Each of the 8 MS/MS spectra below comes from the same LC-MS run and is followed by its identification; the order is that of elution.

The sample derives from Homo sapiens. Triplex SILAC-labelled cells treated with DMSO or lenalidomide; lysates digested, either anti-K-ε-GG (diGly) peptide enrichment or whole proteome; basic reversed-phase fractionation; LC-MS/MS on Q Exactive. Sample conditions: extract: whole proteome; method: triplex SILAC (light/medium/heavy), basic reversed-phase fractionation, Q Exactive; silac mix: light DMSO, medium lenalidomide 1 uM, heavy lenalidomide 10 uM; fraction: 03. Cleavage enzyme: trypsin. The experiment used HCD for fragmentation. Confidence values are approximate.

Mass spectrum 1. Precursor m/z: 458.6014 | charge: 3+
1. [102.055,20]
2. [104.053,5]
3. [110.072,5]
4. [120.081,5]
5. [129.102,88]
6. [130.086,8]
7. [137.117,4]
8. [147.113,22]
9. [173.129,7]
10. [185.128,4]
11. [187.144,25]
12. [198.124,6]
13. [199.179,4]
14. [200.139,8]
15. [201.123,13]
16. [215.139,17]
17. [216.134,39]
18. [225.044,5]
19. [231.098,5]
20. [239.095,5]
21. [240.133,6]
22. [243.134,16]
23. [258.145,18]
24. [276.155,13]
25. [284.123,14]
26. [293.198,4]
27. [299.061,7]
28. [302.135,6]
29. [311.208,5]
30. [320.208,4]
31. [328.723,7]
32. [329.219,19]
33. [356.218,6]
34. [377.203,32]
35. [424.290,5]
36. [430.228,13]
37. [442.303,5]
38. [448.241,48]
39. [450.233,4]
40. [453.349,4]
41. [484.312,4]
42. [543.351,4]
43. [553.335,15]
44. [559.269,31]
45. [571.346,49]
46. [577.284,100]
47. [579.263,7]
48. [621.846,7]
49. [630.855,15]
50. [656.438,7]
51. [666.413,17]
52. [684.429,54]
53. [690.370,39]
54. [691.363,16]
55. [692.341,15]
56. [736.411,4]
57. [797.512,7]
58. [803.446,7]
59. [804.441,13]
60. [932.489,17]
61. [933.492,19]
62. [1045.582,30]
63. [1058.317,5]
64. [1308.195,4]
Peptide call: LSKIELLEATEK - firm
Source protein: Structural maintenance of chromosomes protein 5 (SMC5, Q8IY18)
Fragment annotation:
| m/z | ion |
|---|---|
| 577.284 | y5 |
| 129.102 | y1-H2O |
| 684.429 | b6 |
| 571.346 | b5 |
| 448.241 | y4 |
| 216.134 | int. SK |
| 690.370 | y6 |
| 377.203 | y3 |
| 559.269 | y5-H2O |
| 1045.582 | y9 |
| 147.113 | y1 |
| 102.055 | immonium E |
| 329.219 | b3 |
| 933.492 | y8 13C |
| 258.145 | y2-H2O |
| 215.139 | int. IE-CO |
| 666.413 | b6-H2O |
| 932.489 | y8 |
| 243.134 | int. IE |
| 553.335 | b5-H2O |
| 630.855 | y11++ |
| 284.123 | int. EAT-H2O |
| 276.155 | y2 |
| 430.228 | y4-H2O |
| 201.123 | b2 |
| 130.086 | y1-NH3 |
| 656.438 | a6 |
| 797.512 | b7 |
| 621.846 | y11-H2O++ |
| 173.129 | a2 |
| 803.446 | y7 |
| 302.135 | int. EAT |
| 198.124 | int. SK-H2O |
| 356.218 | int. IEL |
| 311.208 | b3-H2O |
| 424.290 | b4-H2O |
| 231.098 | int. TE |
| 442.303 | b4 |
| 484.312 | int. KIEL |
| 543.351 | a5 |

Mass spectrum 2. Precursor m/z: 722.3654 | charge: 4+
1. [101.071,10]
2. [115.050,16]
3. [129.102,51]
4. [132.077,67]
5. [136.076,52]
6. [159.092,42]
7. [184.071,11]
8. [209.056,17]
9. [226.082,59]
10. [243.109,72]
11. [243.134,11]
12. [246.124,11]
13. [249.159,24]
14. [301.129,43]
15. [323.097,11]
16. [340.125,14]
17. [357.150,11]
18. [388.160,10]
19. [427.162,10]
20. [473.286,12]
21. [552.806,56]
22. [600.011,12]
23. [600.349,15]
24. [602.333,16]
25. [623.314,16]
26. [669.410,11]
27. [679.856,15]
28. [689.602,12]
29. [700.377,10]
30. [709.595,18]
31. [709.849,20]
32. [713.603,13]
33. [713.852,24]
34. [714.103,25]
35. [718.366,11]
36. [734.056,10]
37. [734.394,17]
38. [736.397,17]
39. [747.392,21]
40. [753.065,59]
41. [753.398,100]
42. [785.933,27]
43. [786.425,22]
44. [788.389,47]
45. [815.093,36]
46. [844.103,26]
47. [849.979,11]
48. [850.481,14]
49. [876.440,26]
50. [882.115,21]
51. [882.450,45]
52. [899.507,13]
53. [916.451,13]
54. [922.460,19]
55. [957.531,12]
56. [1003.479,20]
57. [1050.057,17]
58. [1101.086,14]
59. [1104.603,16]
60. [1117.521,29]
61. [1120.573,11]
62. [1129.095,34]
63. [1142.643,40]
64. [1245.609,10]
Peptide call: NQNSWGTGEDVKVILKNSQGEEVAQR - firm
Source protein: Lamin-B1 (LMNB1, P20700)
Fragment annotation:
| m/z | ion |
|---|---|
| 753.398 | y21+++ 13C |
| 243.109 | b2 |
| 226.082 | b2-NH3 |
| 753.065 | y21+++ |
| 788.389 | y7 |
| 882.450 | y24+++ 13C |
| 159.092 | immonium W |
| 815.093 | y22+++ |
| 1129.095 | y21++ |
| 1117.521 | y10 |
| 785.933 | y14++ |
| 844.103 | y23+++ |
| 882.115 | y24+++ |
| 1003.479 | y9 |
| 734.394 | y20+++ 13C |
| 736.397 | y13++ |
| 1050.057 | y19++ |
| 602.333 | y5 |
| 623.314 | y11++ |
| 679.856 | y12++ |
| 600.349 | y16+++ 13C |
| 340.125 | b3-NH3 |
| 850.481 | y15++ 13C |
| 916.451 | y8 |
| 899.507 | y16++ |
| 473.286 | y4 |
| 600.011 | y16+++ |
| 849.979 | y15++ |
| 357.150 | b3 |
| 1120.573 | y21-NH3++ |
| 700.377 | y19+++ |
| 734.056 | y20+++ |
| 101.071 | immonium Q |
| 427.162 | b4-NH3 |
| 388.160 | int. NSW |
| 1245.609 | y11 |

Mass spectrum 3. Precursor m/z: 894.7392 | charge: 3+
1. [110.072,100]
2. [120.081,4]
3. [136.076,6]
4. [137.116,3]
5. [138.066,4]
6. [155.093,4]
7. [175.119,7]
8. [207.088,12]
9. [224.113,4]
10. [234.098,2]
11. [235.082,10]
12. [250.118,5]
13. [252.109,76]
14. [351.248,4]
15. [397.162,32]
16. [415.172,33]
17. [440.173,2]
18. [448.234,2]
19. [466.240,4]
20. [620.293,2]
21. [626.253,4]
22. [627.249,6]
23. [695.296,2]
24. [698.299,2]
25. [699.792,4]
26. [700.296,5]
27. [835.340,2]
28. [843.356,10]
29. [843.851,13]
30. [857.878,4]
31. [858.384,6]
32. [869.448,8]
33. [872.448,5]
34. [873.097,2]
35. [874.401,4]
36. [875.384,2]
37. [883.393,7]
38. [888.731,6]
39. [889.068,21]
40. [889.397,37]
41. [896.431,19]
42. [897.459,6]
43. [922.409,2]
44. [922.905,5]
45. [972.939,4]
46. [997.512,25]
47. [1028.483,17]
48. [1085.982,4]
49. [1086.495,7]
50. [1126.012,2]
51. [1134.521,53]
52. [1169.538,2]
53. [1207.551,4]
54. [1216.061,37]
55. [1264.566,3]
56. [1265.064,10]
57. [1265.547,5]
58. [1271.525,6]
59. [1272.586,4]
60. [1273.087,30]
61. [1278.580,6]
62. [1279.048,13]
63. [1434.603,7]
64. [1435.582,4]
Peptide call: HNYPDLVERDC(cam)NGDTPNLSFYR - firm
Source protein: Opioid growth factor receptor (OGFR, Q9NZT2)
Fragment annotation:
| m/z | ion |
|---|---|
| 110.072 | immonium H |
| 252.109 | b2 |
| 1134.521 | y19++ |
| 1216.061 | y20++ |
| 889.397 | parent-NH3+++ 13C |
| 415.172 | b3 |
| 397.162 | b3-H2O |
| 1273.087 | y21++ |
| 997.512 | y8 |
| 889.068 | parent-NH3+++ |
| 1028.483 | y17++ |
| 843.851 | b14++ 13C |
| 235.082 | b2-NH3 |
| 843.356 | b14++ |
| 175.119 | y1 |
| 627.249 | b5 |
| 888.731 | parent-H2O+++ |
| 136.076 | immonium Y |
| 858.384 | y14++ 13C |
| 700.296 | b11++ |
| 224.113 | a2 |
| 1207.551 | y20-NH3++ |
| 120.081 | immonium F |
| 857.878 | y14++ |
| 1085.982 | y18++ |
| 1264.566 | y21-NH3++ |
| 234.098 | b2-H2O |
| 1169.538 | y10 |
| 620.293 | b10++ |
| 1126.012 | y19-NH3++ |
| 922.409 | y15++ |

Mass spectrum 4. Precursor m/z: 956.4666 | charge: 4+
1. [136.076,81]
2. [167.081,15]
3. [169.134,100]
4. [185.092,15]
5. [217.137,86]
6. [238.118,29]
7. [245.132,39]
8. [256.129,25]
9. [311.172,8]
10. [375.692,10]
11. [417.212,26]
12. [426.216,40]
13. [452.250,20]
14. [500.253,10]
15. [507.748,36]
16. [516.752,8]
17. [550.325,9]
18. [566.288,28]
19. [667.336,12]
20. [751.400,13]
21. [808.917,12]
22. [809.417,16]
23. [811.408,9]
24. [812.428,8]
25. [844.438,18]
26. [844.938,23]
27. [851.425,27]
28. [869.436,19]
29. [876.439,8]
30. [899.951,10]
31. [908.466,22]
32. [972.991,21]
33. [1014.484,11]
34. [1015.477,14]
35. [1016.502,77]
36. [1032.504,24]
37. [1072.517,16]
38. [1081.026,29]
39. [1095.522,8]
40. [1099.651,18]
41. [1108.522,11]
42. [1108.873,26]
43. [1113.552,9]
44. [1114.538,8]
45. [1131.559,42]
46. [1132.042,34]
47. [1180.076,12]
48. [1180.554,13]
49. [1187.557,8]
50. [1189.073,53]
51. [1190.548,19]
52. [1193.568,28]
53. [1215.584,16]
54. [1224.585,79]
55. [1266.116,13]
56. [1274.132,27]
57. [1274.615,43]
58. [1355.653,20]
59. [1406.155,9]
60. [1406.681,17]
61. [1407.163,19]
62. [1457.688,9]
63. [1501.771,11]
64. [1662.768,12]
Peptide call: LMPSAPVNTTTYVADTESEQADTWDLSERPKEIK - good
Source protein: Nibrin (NBN, O60934)
Fragment annotation:
| m/z | ion |
|---|---|
| 217.137 | a2 |
| 136.076 | immonium Y |
| 1224.585 | y21++ |
| 1016.502 | y17++ |
| 1189.073 | y20++ |
| 1131.559 | y19++ |
| 245.132 | b2 |
| 1081.026 | y18++ |
| 238.118 | int. PSA-H2O |
| 1193.568 | y32+++ |
| 1274.132 | y22++ |
| 256.129 | int. PSA |
| 844.938 | y14++ 13C |
| 908.466 | y15++ |
| 972.991 | y16++ |
| 452.250 | int. PSAPV |
| 1355.653 | y23++ |
| 1099.651 | y9 |
| 844.438 | y14++ |
| 1072.517 | y18-NH3++ |
| 1215.584 | y21-H2O++ |
| 809.417 | y13++ 13C |
| 167.081 | int. PS-H2O |
| 185.092 | int. PS |
| 751.400 | y12++ |
| 1180.554 | y20-NH3++ |
| 1180.076 | y20-H2O++ |
| 808.917 | y13++ |
| 1108.522 | y29+++ |
| 1501.771 | y12 |
| 899.951 | y15-NH3++ |
| 500.253 | b5 |
| 1406.155 | y24++ |
| 550.325 | y9++ |
| 1113.552 | b11 |
| 311.172 | int. PVN |

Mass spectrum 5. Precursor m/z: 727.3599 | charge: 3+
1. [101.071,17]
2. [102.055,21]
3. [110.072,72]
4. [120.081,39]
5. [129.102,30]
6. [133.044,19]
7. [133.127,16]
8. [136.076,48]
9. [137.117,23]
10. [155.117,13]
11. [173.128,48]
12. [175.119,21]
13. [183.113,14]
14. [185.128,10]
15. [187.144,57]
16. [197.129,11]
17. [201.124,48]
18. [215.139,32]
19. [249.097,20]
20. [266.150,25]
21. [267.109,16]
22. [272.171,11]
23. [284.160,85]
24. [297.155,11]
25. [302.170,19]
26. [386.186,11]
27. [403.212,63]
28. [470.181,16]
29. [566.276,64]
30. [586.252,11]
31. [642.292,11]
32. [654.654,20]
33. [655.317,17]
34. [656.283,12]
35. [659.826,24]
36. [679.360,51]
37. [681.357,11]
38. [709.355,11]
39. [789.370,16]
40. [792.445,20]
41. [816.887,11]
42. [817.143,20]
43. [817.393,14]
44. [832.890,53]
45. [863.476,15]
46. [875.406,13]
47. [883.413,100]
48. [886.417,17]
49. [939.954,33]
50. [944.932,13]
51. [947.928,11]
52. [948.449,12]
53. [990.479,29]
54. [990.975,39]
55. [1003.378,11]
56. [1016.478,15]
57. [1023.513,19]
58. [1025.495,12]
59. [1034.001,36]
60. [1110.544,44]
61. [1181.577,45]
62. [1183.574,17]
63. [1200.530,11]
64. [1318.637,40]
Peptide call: LSTLTSC(cam)VHASC(cam)ALLYPMR - firm
Source protein: DENN domain-containing protein 1C (DENND1C, Q8IV53)
Fragment annotation:
| m/z | ion |
|---|---|
| 883.413 | y15++ |
| 284.160 | b3-H2O |
| 110.072 | immonium H |
| 566.276 | y4 |
| 403.212 | y3 |
| 187.144 | int. TL-CO |
| 832.890 | y14++ |
| 679.360 | y5 |
| 201.124 | b2 |
| 173.128 | a2 |
| 136.076 | immonium Y |
| 1181.577 | y10 |
| 1110.544 | y9 |
| 1318.637 | y11 |
| 990.975 | y17++ 13C |
| 1034.001 | y18++ |
| 939.954 | y16++ |
| 215.139 | int. TL |
| 990.479 | y17++ |
| 659.826 | y11++ |
| 175.119 | y1 |
| 792.445 | y6 |
| 133.044 | immonium C(cam) |
| 1023.513 | y8 |
| 302.170 | b3 |
| 789.370 | y13++ |
| 863.476 | y7 |
| 183.113 | b2-H2O |
| 197.129 | int. TL-H2O |
| 386.186 | y3-NH3 |
| 709.355 | y12++ |
| 185.128 | int. AL |

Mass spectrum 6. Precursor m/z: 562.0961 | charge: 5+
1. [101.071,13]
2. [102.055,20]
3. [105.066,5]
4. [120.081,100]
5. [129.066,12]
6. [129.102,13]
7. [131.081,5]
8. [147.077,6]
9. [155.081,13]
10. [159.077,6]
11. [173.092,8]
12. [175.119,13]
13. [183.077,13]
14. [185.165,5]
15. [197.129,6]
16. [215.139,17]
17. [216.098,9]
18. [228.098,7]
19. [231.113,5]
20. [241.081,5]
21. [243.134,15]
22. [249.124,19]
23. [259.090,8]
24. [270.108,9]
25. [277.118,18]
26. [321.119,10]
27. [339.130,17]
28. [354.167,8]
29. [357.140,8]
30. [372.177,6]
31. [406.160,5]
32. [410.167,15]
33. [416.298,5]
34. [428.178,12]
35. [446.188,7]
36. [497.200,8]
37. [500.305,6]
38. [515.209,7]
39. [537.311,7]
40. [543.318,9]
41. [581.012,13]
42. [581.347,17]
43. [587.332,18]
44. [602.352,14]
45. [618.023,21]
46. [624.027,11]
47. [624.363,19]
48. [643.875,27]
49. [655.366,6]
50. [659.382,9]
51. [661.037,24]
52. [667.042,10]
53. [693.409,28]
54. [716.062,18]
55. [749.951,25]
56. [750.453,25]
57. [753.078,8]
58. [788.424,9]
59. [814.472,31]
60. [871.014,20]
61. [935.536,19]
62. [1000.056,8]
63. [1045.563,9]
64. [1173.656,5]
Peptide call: EASSASQFEELEIVLKEKENELKR - firm
Source protein: Kinectin (KTN1, Q86UP2)
Fragment annotation:
| m/z | ion |
|---|---|
| 120.081 | immonium F |
| 814.472 | y13++ |
| 693.409 | y11++ |
| 643.875 | y10++ |
| 750.453 | y12++ 13C |
| 749.951 | y12++ |
| 102.055 | a1 |
| 871.014 | y14++ |
| 249.124 | int. FE-CO |
| 935.536 | y15++ |
| 624.363 | y15+++ 13C |
| 277.118 | int. FE |
| 716.062 | y17+++ |
| 587.332 | y9++ |
| 581.347 | y14+++ 13C |
| 215.139 | int. EL-CO |
| 243.134 | int. EL |
| 581.012 | y14+++ |
| 183.077 | b2-H2O |
| 101.071 | immonium Q |
| 175.119 | y1 |
| 428.178 | b5-H2O |
| 624.027 | y15+++ |
| 667.042 | y16+++ |
| 270.108 | b3-H2O |
| 216.098 | int. SQ |
| 788.424 | y6 |
| 543.318 | y13+++ |
| 659.382 | y5 |
| 1045.563 | y8 |
| 259.090 | int. EE |
| 354.167 | int. EEL-H2O |
| 1000.056 | y16++ |
| 357.140 | b4-H2O |
| 173.092 | a2 |
| 446.188 | b5 |
| 515.209 | b6-H2O |
| 372.177 | int. EEL |
| 500.305 | y12+++ |
| 159.077 | int. AS |
| 1173.656 | y9 |
| 406.160 | int. FEE |
| 416.298 | y3 |
| 131.081 | int. AS-CO |
| 241.081 | int. EE-H2O |

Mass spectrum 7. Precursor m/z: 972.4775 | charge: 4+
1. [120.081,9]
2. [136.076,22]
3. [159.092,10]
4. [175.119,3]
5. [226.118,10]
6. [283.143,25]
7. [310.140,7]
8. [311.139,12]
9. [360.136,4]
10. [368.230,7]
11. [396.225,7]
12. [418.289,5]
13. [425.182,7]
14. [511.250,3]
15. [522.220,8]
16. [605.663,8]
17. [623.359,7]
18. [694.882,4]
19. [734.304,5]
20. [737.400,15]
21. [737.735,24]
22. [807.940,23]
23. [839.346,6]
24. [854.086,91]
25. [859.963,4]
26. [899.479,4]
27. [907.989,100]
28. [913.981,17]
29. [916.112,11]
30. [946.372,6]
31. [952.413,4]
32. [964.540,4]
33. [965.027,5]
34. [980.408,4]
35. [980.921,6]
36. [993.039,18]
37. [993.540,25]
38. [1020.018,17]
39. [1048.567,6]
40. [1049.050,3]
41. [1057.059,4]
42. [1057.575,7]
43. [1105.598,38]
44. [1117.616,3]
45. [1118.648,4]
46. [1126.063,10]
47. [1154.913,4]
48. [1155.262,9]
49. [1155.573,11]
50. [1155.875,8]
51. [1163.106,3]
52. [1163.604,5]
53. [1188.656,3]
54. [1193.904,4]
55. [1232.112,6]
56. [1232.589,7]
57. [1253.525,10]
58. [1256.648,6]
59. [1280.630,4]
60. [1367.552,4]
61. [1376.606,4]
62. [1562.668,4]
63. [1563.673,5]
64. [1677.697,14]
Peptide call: YFNPTGAHASGC(cam)IGEDPQGIPNNLMPYVSQVAIGRR - good
Source protein: UDP-glucose 4-epimerase (GALE, Q14376)
Fragment annotation:
| m/z | ion |
|---|---|
| 907.989 | y16++ |
| 1105.598 | y20++ |
| 993.540 | y18++ 13C |
| 283.143 | a2 |
| 737.735 | y20+++ 13C |
| 136.076 | immonium Y |
| 993.039 | y18++ |
| 737.400 | y20+++ |
| 1677.697 | b16 |
| 311.139 | b2 |
| 226.118 | int. PQ |
| 120.081 | immonium F |
| 605.663 | y16+++ |
| 396.225 | int. PQGI |
| 623.359 | y11++ |
| 425.182 | b3 |
| 1048.567 | y19-NH3++ |
| 839.346 | b16++ |
| 1163.604 | y21++ 13C |
| 734.304 | b7-NH3 |
| 1563.673 | b15 13C |
| 1562.668 | b15 |
| 1154.913 | y33+++ |
| 964.540 | y17++ |
| 1057.059 | y19++ |
| 980.408 | b19++ |
| 1376.606 | b13 |
| 899.479 | y16-NH3++ |
| 175.119 | y1 |
| 1163.106 | y21++ |

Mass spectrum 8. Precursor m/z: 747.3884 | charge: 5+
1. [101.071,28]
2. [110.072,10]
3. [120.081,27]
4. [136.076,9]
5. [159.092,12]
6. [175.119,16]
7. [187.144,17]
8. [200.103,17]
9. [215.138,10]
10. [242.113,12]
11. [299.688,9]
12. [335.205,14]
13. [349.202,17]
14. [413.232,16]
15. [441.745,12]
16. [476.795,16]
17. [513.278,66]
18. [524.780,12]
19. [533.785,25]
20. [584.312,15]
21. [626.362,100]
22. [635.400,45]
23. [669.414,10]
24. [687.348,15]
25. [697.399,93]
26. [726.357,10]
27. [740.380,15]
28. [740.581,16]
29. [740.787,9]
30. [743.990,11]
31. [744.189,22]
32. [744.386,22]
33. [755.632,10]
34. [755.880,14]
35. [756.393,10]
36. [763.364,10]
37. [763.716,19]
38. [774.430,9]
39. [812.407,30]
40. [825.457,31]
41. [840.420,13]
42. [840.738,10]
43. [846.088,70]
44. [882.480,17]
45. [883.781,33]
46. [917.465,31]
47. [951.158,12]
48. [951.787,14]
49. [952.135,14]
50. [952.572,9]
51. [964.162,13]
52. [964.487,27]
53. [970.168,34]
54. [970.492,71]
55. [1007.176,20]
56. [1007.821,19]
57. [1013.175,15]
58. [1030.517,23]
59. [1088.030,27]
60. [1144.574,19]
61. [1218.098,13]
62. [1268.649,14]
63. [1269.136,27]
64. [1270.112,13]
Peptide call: IRGADIAQGTTLTFLDSHC(cam)EVNRDWLQPLLHR - good
Source protein: Polypeptide N-acetylgalactosaminyltransferase 14 (GALNT14, Q96FL9)
Fragment annotation:
| m/z | ion |
|---|---|
| 626.362 | b6 |
| 697.399 | b7 |
| 846.088 | y20+++ |
| 513.278 | b5 |
| 635.400 | y5 |
| 883.781 | y21+++ |
| 917.465 | y22+++ |
| 825.457 | b8 |
| 812.407 | y19+++ |
| 101.071 | immonium Q |
| 1088.030 | y17++ |
| 120.081 | immonium F |
| 533.785 | b11-H2O++ |
| 1030.517 | y16++ |
| 1144.574 | y18++ |
| 882.480 | b9 |
| 200.103 | int. AQ |
| 187.144 | int. TL-CO |
| 349.202 | b7++ |
| 413.232 | b8++ |
| 175.119 | y1 |
| 687.348 | y16+++ |
| 1218.098 | y19++ |
| 1270.112 | b23-NH3++ |
| 441.745 | b9++ |
| 951.158 | y23+++ |
| 159.092 | immonium W |
| 215.138 | int. TL |
| 110.072 | immonium H |